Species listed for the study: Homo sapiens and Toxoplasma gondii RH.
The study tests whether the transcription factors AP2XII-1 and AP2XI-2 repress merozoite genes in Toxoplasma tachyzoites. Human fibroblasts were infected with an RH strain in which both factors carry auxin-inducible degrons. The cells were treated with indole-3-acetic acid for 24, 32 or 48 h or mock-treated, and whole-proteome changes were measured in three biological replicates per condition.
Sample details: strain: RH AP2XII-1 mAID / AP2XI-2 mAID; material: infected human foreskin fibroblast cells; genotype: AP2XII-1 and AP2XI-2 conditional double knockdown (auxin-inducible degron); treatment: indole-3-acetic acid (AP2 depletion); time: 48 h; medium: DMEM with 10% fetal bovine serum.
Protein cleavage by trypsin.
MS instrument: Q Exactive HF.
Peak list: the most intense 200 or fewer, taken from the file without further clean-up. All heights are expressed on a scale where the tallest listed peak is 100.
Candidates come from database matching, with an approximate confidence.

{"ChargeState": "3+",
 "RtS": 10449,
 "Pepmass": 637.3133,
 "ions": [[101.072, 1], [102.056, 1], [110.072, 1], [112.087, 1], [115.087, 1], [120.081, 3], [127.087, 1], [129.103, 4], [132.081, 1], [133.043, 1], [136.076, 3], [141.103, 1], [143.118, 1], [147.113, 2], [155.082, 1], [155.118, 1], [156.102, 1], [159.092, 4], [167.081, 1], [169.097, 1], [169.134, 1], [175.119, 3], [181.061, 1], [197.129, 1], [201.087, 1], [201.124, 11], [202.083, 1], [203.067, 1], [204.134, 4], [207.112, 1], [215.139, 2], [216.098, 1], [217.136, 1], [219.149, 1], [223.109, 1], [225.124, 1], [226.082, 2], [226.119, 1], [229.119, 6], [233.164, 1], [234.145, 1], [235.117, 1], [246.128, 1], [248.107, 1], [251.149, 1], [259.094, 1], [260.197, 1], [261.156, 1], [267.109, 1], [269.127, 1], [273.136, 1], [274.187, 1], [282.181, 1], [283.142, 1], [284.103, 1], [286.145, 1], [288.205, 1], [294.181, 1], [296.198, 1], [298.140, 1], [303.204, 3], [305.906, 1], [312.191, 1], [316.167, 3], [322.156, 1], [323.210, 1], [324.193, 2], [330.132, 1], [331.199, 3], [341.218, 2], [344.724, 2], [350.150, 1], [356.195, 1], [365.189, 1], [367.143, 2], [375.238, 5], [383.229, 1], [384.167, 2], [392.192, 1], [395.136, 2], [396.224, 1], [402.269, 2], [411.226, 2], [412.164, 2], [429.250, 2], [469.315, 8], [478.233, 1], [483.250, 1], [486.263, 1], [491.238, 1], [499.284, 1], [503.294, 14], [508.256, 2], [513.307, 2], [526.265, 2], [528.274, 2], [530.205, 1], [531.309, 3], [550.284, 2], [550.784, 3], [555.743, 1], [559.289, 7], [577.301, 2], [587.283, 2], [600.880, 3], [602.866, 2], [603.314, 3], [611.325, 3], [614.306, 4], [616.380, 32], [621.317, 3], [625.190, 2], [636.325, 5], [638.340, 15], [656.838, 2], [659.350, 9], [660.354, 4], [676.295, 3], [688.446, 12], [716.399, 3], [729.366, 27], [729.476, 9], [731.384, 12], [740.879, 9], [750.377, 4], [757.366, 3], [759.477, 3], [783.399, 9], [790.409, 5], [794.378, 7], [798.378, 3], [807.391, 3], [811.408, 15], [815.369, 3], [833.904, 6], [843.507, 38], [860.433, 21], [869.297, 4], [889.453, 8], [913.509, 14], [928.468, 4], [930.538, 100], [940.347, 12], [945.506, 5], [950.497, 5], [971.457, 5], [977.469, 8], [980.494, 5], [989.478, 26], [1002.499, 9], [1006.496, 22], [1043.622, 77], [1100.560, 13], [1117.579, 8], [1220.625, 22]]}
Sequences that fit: {"ENWYSLKEEAEEVVGK": 0.99}
Theoretical neutral mass: 1908.9105 Da
Precursor error: +3.9 ppm
Order taken from the database: E1-N2, S5-L6, A10-E11
Identified fragments: y9 at 989.478 | y8 at 860.433 | y10-NH3 at 1100.560 | y7 at 731.384 | y13^2 at 740.879 | y12^2 at 659.350 | y10 at 1117.579 | y10^2 at 559.289 | y14^2 at 833.904 | y9-H2O at 971.457 | immonium W at 159.092 | y1-H2O at 129.103 | y2 at 204.134 | y3 at 303.204 | y10-NH3^2 at 550.784 | immonium Y at 136.076 | y5 at 531.309 | y5-H2O at 513.307 | b3-H2O at 412.164 | y4 at 402.269 | y1 at 147.113 | y10-H2O^2 at 550.284 | b2-H2O at 226.082 | a1 at 102.056 | a2 at 216.098
Likely co-fragmented peptide: EVLSNLLQTVR (2+), giving y1 at 175.119 | b2 at 229.119 | y2 at 274.187 | y4 at 503.294 | y5 at 616.380 | y7 at 843.507 | y8 at 930.538 | y9 at 1043.622